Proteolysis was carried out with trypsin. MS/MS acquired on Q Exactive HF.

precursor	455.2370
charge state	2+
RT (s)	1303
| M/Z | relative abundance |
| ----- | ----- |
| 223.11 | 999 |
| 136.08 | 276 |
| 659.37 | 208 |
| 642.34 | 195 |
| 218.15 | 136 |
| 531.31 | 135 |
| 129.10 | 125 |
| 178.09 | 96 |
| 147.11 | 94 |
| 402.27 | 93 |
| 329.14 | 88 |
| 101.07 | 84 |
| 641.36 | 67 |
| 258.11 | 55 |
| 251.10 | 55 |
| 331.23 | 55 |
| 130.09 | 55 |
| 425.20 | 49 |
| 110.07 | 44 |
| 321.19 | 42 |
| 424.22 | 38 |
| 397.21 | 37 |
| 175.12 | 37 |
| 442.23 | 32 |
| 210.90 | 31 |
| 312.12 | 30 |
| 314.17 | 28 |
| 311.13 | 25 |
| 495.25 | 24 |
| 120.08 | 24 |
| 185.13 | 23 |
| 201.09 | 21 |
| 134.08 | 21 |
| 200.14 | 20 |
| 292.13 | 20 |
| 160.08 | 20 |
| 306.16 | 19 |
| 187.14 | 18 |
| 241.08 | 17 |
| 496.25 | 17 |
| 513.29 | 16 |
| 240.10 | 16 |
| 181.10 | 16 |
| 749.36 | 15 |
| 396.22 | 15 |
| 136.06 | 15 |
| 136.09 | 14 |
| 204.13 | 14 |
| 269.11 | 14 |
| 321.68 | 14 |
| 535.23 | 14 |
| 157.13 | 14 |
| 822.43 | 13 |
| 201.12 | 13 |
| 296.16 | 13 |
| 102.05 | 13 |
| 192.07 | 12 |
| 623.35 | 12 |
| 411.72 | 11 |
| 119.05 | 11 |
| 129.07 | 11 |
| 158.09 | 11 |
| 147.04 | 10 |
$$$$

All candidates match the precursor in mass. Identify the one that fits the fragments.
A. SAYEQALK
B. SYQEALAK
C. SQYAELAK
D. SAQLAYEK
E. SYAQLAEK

Answer: B

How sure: 0.99
Peak assignments: a2 (223.11); imm(Y) (136.08); y6 (659.37); y6-NH3 (642.34); y2 (218.15); y5 (531.31); y1-H2O (129.10); y1 (147.11); y4 (402.27); internal-QEA (329.14); imm(Q) (101.07); y6-H2O (641.36); internal-QE (258.11); b2 (251.10); y3 (331.23); y1-NH3 (130.09); y6-H2O²⁺ (321.19); internal-QEAL (442.23); internal-EAL (314.17); internal-QEA-H2O (311.13); internal-AL (185.13); internal-EA (201.09); y2-H2O (200.14); internal-YQ (292.13); internal-QE-H2O (240.10); internal-AL-CO (157.13); y7 (822.43); y2-NH3 (201.12); internal-EAL-H2O (296.16); imm(E) (102.05); y7²⁺ (411.72)